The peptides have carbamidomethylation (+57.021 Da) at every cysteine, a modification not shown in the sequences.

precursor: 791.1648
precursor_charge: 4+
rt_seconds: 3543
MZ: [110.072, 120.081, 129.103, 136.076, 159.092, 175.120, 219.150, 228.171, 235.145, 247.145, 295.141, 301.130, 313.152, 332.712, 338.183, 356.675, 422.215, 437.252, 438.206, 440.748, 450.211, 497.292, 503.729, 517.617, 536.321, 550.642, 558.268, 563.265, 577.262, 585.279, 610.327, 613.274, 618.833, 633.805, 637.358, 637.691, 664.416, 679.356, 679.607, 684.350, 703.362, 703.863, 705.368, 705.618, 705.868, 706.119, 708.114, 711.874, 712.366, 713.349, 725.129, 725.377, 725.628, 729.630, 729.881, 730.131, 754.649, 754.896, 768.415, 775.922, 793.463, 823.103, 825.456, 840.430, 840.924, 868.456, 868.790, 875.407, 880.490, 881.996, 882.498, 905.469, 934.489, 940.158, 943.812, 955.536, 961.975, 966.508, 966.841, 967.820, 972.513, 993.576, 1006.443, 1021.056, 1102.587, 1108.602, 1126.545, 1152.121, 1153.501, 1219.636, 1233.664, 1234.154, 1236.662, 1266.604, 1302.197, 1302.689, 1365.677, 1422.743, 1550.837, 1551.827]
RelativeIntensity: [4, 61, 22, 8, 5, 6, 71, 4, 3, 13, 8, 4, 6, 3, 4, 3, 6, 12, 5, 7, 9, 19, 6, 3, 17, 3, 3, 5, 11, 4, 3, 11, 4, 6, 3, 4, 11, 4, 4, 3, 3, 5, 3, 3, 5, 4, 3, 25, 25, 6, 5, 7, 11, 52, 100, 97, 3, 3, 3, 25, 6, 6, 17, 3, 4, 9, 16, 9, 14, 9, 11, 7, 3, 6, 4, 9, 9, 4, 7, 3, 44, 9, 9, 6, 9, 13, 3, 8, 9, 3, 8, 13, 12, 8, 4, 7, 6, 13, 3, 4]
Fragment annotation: y1 (175.120), y2 (338.183), y3 (437.252), y4 (536.321), y5 (664.416), y5^2 (332.712), y6 (793.463), y7 (880.490), y7^2 (440.748), y8 (993.576), y8^2 (497.292), y9 (1108.602), y10 (1236.662), y10^2 (618.833), y11 (1422.743), y11^2 (711.874), y12 (1550.837), y12^2 (775.922), y12^3 (517.617), y13^2 (825.456), y13^3 (550.642), y14^2 (881.996), y15^2 (955.536), y15^3 (637.358), y16^2 (1021.056), y17^2 (1102.587), y18^2 (1152.121), y18^3 (768.415), y20^3 (868.456), y22^3 (940.158), y22^4 (705.368), y23^3 (972.513), y23^4 (729.630), b2 (247.145), y10-NH3 (1219.636), y10-NH3^2 (610.327), y11-NH3^2 (703.362), a2 (219.150), int(VK) (228.171), int(PSQ-H2O) (295.141), int(HY) (301.130), int(PSQ) (313.152), int(PSQH) (450.211), int(KWQD) (558.268), int(HYVY) (563.265), int(PSQHY) (613.274), H immonium (110.072), F immonium (120.081), Y immonium (136.076), W immonium (159.092), y15^3+i (637.691), y11-NH3^2+i (703.863), y22^4+i (705.618), y22^4+2i (705.868), y22^4+3i (706.119), y23^4+i (729.881), y23^4+2i (730.131), y20^3+i (868.790), y14^2+i (882.498), y12+i (1551.827)
Likeliest peptide: FVPSQHYVYMFLVKWQDLSEKVVYR (99%)
Molecular formula: C152H221N35O37S; Calculated monoisotopic mass: 3160.6208 Da; Mass error: +2.9 ppm; Intensity explained: 76%; Cleavages seen: 21 of 24; From protein: Neutrophil cytosol factor 1 (NCF1, P14598); Protein positions: 18-42; Observed mass: 3160.630 Da

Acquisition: The sample material stems from Homo sapiens. The peptides come from proteins digested with trypsin. Note that fragmentation was by HCD.